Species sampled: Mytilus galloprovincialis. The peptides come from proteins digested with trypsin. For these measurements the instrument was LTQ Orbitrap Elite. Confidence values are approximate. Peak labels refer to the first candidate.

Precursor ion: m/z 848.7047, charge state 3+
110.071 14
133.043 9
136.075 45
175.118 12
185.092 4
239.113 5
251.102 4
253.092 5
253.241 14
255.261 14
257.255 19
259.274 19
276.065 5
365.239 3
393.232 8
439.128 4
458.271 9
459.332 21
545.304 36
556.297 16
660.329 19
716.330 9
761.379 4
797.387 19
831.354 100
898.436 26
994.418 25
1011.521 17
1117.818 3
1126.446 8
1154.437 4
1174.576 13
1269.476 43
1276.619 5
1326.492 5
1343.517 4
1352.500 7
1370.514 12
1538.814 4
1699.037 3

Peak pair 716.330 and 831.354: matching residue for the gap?
Measured gap 115.024 versus residue mass 115.027: a match to aspartate (D).

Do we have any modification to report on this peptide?
Yes. Mods: a TMT 6/10/11-plex tag on the N-terminus, carbamidomethylation on C3 and carbamidomethylation on C6.

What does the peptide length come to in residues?
It has 18 residues.

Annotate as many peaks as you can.
831.354 b4+
136.075 imm Y
1269.476 b7+
545.304 y5+
898.436 y8+
994.418 b5+
660.329 y6+
797.387 y7+
1011.521 y9+
556.297 b2+
110.071 imm H
1174.576 y10+
175.118 y1+
1370.514 b8+
458.271 y4+
716.330 b3+
133.043 imm C(cam)
393.232 b1+
1126.446 a6+
1352.500 b8-H2O+
276.065 C[+57.0215]D internal
253.092 HD internal
239.113 TH internal
1154.437 b6+
185.092 SP internal
439.128 YC[+57.0215]D internal
365.239 a1+

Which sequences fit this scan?
[+229.1629]-YYC[+57.0215]DYC[+57.0215]DTYLTHDSPSVR 0.99

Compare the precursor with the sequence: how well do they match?
The theoretical value, m/z 848.7051, yields a relative error of -0.5 ppm.

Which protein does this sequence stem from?
U1 small nuclear ribonucleoprotein C (MGAL_10B028598, A0A8B6DKA4), residues 3 to 20.

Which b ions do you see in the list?
b1, b2, b3, b4, b5, b6, b7 and b8.